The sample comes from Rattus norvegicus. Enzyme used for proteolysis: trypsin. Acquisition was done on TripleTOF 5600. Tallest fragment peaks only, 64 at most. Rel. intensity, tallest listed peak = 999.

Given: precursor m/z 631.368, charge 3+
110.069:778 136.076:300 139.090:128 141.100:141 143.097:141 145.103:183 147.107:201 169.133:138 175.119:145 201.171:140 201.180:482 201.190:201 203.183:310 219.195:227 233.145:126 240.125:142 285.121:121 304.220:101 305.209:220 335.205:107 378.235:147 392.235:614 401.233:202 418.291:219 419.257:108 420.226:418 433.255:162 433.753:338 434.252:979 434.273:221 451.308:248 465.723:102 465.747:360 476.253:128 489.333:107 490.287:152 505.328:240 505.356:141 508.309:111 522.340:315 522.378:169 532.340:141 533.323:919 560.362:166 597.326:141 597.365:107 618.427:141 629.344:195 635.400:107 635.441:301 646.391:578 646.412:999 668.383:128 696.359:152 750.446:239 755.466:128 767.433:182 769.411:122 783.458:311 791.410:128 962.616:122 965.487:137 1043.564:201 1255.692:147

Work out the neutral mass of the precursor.
The value is 1891.082 Da, the product of (m/z − 1.00728) and 3.

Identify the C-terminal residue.
K = lysine.

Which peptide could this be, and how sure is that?
[iTRAQ8plex]-EVLHM[Oxidation]LVDLAK[iTRAQ8plex]
Reliability: very strong, 99%

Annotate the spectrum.
110.069 [imm(H)]; 392.235 [b4++]; 434.252 [b1]; 465.747 [b5++]; 505.328 [a2]; 533.323 [b2]; 629.344 [b8++]; 635.441 [y3]; 646.412 [b3]; 755.466 [a4]; 783.458 [b4]; 962.616 [y6]

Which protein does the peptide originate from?
Glucose-6-phosphate isomerase (Gpi, Q6P6V0), residues 63 to 73.